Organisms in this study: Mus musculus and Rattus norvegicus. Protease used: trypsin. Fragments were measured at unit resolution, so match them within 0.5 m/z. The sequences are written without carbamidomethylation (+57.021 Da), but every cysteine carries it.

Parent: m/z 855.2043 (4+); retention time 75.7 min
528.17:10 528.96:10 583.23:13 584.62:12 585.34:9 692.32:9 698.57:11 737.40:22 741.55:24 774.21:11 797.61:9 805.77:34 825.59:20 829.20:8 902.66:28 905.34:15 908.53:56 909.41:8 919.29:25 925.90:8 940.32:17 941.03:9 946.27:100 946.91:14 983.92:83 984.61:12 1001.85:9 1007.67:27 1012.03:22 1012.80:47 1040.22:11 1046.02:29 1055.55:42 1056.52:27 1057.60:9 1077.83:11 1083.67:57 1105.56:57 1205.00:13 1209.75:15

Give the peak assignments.
946.27 y_25(3+); 983.92 y_17(2+) or y_26(3+); 1105.56 y_19(2+); 1083.67 y_29(3+); 908.53 y_24(3+); 1055.55 y_9; 805.77 y_14(2+); 1056.52 y_9 isotope; 919.29 y_16(2+); 741.55 y_13(2+); 1012.03 y_18(2+); 737.40 y_19(3+); 825.59 b_8; 905.34 b_17(2+); 1209.75 b_12; 583.23 b_6; 1205.00 y_21(2+); 698.57 b_13(2+)

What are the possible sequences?
AVLDALLEGKAQWGENLQVTLIPTHDTEVTR, 99%